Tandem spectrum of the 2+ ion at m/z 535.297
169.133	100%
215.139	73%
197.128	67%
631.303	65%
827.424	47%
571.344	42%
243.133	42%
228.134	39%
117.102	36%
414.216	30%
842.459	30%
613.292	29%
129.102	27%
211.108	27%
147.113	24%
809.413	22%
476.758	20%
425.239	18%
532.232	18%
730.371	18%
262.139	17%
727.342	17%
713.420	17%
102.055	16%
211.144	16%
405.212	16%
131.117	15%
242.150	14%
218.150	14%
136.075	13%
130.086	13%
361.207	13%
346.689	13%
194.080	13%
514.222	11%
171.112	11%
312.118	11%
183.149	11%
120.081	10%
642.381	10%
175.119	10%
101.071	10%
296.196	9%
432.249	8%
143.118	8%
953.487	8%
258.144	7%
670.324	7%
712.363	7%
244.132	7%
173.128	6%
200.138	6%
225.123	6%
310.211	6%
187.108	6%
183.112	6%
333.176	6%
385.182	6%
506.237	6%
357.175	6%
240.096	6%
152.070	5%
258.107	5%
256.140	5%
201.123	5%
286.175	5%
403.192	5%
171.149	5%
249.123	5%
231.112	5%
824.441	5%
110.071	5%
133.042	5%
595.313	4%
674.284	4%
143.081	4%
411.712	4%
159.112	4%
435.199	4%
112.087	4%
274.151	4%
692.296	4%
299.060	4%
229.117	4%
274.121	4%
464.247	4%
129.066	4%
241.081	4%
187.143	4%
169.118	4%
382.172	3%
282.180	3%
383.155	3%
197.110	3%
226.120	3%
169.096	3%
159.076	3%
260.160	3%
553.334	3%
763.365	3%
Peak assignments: 147.11 = y1 +K, 262.14 = y2 +D, 361.21 = y3 +V, 571.34 = y5 +PL, 286.18 = y5++, 642.38 = y6 +A, 713.42 = y7 +A, 842.46 = y8 +E, 228.13 = b2 +VQ, 357.18 = b3 +E, 129.10 = y1-H2O, 130.09 = y1-NH3, 244.13 = y2-H2O, 553.33 = y5-H2O, 824.44 = y8-H2O, 953.49 = y9-NH3, 476.76 = y9-H2O++, 211.11 = b2-NH3, 200.14 = a2, 282.18 = internal APL, 310.21 = internal PLV, 425.24 = internal PLVD, 101.07 = imm Q, 102.06 = imm E
Hits:
* VQEAAPLVDK | 0.99
Chemical formula: C47H80N12O16
Share of listed intensity explained: 28%
Cleavage: one end was not made by the enzyme
Stretches of unproven order: V1-Q2, P6-L7

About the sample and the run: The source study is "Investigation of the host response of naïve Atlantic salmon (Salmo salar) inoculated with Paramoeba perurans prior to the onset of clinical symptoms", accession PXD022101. The sample material stems from Salmo salar. The sample: material: blood serum. Proteins were digested with trypsin. The measurements used Q Exactive as the mass spectrometer and HCD for fragmentation.